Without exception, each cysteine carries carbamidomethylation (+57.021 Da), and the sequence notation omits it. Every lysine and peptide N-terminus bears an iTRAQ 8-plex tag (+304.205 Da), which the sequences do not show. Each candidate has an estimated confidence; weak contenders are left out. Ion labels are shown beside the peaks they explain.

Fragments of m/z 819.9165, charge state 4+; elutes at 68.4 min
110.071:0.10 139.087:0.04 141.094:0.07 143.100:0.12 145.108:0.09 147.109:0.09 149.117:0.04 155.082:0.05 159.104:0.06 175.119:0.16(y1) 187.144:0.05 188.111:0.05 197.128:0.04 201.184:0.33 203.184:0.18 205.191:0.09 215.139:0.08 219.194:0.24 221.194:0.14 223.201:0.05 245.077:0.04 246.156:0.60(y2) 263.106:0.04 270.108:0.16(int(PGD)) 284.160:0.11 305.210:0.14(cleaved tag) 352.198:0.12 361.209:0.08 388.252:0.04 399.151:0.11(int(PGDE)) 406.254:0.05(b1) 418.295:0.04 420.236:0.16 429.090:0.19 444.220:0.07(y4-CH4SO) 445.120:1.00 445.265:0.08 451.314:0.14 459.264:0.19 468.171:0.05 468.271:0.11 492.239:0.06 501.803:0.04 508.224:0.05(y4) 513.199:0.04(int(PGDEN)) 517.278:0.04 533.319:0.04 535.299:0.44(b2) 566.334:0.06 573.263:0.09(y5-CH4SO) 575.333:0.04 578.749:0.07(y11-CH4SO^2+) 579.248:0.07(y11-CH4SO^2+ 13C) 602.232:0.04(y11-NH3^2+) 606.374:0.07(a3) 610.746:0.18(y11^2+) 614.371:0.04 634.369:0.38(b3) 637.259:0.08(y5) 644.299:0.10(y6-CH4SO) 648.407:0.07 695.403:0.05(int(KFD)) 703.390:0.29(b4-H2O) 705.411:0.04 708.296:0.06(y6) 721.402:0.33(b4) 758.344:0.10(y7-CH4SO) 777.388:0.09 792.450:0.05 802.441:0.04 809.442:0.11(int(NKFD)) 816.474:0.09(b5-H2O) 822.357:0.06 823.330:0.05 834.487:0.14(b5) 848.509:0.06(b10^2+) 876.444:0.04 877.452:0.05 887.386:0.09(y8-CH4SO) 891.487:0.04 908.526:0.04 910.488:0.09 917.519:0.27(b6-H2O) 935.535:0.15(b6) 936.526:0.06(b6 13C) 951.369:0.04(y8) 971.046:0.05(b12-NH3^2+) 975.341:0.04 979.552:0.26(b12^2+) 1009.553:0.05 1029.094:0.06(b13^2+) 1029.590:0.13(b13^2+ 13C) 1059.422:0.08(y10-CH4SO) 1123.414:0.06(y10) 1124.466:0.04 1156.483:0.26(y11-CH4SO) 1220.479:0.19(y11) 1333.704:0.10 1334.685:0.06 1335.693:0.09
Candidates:
1. TEVSLTLTNKFDVPGDENAEM[+15.9949]DAR (prob. 99%)
Modifications: oxidation on M21
Molecular formula: C125[13C]14H226N36[15N]2O50S
Matched intensity: 51%
Bond coverage: 16 of 23
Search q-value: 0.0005
Observed mass: 3275.637 Da

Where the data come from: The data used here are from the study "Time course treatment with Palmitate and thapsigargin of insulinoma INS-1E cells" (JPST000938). The specimen is from Rattus rattus. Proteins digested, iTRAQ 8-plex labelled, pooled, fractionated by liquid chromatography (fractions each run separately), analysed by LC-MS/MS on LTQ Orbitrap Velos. The sample: material: INS-1E insulinoma cells; strain: INS-1E. The peptides result from digestion with trypsin. The instrument was LTQ Orbitrap Velos, and the fragmentation method was HCD.